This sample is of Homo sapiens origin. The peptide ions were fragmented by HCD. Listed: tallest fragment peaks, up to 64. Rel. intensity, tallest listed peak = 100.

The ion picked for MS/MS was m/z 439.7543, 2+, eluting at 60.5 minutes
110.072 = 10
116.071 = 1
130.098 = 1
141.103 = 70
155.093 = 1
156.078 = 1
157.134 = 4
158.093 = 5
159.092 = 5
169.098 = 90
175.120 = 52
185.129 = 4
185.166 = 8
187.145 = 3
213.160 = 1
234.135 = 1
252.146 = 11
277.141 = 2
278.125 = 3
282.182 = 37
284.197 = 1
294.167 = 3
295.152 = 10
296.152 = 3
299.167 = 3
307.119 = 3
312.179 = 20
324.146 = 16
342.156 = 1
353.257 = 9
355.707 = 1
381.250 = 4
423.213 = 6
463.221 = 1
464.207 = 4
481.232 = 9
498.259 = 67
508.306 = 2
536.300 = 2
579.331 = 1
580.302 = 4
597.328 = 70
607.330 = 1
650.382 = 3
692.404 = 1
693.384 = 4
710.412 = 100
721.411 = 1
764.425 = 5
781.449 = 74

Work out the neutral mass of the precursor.
In daltons, 877.494, from (m/z − 1.00728) × 2.

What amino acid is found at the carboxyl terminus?
That is arginine (R).

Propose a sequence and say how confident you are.
PALVWHR 99%

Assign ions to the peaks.
110.07 [imm(H)], 141.10 [a2], 157.13 [int(AL-CO)], 158.09 [y1-NH3], 159.09 [imm(W)], 169.10 [b2], 175.12 [y1], 185.13 [int(AL)], 185.17 [int(LV-CO)], 213.16 [int(LV)], 282.18 [b3], 284.20 [int(ALV)], 294.17 [y2-H2O], 295.15 [y2-NH3], 296.15 [int(WH-CO)], 299.17 [y4²⁺], 312.18 [y2], 324.15 [int(WH)], 353.26 [a4], 355.71 [y5²⁺], 381.25 [b4], 423.21 [int(VWH)], 481.23 [y3-NH3], 498.26 [y3], 536.30 [int(LVWH)], 580.30 [y4-NH3], 597.33 [y4], 693.38 [y5-NH3], 710.41 [y5], 764.43 [y6-NH3], 781.45 [y6]

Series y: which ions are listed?
y1, y2, y3, y4, y5 and y6.

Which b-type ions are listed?
b2, b3 and b4.

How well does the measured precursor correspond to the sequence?
The calculated value is m/z 439.7534, and the resulting error is +2.0 ppm.